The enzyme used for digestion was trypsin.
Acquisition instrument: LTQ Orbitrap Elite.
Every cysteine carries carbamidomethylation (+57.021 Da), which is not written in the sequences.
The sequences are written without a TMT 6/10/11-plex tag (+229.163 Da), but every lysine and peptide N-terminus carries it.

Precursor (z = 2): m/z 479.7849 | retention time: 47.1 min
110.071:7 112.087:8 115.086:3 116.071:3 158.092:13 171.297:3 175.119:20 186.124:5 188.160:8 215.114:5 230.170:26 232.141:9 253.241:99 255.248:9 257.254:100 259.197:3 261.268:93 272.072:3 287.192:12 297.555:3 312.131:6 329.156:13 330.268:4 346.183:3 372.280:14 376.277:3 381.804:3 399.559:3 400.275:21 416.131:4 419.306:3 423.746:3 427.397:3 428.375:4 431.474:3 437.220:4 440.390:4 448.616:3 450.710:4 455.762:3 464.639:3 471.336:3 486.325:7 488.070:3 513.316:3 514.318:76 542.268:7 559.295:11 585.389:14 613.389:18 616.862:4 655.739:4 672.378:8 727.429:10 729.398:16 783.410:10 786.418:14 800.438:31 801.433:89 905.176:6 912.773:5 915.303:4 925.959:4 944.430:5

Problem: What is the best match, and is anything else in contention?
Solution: GINVNGR (firm)

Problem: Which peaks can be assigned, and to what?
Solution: 175.119 -> y1, 232.141 -> y2, 346.183 -> y3, 559.295 -> y5, 672.378 -> y6, 287.192 -> b1, 400.275 -> b2, 514.318 -> b3, 613.389 -> b4, 727.429 -> b5, 158.092 -> y1-17, 215.114 -> y2-17, 329.156 -> y3-17, 542.268 -> y5-17, 259.197 -> a1, 372.280 -> a2, 486.325 -> a3, 585.389 -> a4, 112.087 -> imm R-17, 230.170 -> tag ion